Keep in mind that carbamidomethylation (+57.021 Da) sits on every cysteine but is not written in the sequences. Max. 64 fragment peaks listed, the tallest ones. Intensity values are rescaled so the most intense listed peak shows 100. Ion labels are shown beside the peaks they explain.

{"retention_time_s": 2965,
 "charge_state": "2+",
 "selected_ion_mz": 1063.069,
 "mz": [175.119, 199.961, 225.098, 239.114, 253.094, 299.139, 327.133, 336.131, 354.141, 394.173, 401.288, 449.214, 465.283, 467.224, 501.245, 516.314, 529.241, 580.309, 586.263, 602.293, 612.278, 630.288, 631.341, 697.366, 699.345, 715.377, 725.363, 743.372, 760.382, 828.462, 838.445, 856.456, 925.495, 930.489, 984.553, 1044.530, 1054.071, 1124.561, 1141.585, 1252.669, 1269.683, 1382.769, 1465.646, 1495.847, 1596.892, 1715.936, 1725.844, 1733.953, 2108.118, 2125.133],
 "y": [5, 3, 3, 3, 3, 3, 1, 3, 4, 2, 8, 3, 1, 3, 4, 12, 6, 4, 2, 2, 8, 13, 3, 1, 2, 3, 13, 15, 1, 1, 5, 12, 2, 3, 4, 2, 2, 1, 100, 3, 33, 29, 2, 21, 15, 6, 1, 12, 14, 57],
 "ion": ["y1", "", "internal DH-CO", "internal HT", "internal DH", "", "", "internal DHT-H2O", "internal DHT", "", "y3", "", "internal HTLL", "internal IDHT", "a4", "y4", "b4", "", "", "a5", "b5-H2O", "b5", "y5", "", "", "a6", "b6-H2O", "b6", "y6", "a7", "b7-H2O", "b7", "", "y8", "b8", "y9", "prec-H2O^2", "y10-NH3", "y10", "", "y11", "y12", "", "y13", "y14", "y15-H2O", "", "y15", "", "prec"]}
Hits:
  YIDHTLLKPNAVEDDIIR - 0.99
Modifications: none | Theoretical neutral mass: 2124.1215 Da | Matched intensity: 91% | Backbone bonds with an ion: 13 of 17 | Protein match: Deoxyribose-phosphate aldolase (deoC, A0A0B7GYM3) | Position in protein: 6-23 | Observed mass: 2124.123 Da | Order taken from the database: Y1-D3, A11-V12

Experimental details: Recorded for this sample: organism: Treponema phagedenis; material: cell pellet. Digestion: trypsin. Note that the instrument was Q Exactive.